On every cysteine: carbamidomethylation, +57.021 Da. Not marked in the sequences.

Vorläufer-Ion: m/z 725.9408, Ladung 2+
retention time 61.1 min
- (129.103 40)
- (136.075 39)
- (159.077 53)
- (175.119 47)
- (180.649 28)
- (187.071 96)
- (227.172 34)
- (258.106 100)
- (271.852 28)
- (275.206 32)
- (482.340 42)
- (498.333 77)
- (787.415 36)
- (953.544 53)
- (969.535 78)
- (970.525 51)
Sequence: ILVRPSGTEPLLR (confidence 0.90)
Elemental formula: C65H115N19O18; Matched intensity: 40%; Bond coverage: 4 of 12; Protein: Phosphoglucosamine mutase (glmM, Q04JI8); Observed mass: 1449.867 Da
Fragment matches:
ion	m/z
y9	969.535
y4	498.333
b9	953.544
y1	175.119
b4	482.340
b2	227.172

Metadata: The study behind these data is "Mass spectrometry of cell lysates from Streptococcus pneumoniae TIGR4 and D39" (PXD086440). Species listed for the study: Streptococcus pneumoniae TIGR4 and Streptococcus pneumoniae D39. Filtered lysates separated on Superdex 75 SEC; fractions 4-5 concentrated (10 kDa cutoff), run on 12% SDS-PAGE, Coomassie-stained bands excised and trypsin-digested; LC-MS/MS on Q Exactive HF. Digestion of the proteins employed trypsin. Acquired on Q Exactive HF.